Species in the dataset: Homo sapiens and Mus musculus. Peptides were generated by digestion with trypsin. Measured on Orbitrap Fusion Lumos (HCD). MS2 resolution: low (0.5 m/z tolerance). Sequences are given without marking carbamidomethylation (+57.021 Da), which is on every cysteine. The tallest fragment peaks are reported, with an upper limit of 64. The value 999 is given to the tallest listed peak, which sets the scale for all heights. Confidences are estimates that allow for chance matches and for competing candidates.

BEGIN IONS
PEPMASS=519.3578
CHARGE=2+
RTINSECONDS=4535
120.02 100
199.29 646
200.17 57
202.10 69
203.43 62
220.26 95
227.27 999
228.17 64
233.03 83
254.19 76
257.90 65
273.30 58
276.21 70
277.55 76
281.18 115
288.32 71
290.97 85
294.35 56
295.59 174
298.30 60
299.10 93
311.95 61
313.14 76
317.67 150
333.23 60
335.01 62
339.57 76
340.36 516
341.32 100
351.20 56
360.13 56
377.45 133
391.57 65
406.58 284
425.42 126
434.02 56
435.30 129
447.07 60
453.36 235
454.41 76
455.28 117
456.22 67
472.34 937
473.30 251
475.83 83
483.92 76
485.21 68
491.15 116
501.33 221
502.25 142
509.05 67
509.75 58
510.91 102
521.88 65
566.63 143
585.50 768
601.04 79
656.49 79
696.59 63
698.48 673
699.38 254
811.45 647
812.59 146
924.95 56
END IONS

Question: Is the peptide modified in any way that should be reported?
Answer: The answer is no.

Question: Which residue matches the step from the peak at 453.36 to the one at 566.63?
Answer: That is a gap of 113.27, so it matches leucine or isoleucine (L/I) (residue mass 113.08).

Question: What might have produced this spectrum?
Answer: LLLLLPSLR
Conf.: 99%

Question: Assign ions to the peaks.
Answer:
288.32: y2
472.34: y4
585.50: y5
698.48: y6
811.45: y7
406.58: y7 2+
227.27: b2
340.36: b3
453.36: b4
566.63: b5
455.28: y4-NH3
199.29: a2
425.42: a4
473.30: y4 isotope
699.38: y6 isotope
812.59: y7 isotope

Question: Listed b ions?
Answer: b2, b3, b4 and b5.

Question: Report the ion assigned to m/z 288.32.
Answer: m/z 288.32 corresponds to y2, i.e. the last 2 residues (LR), charge 1+.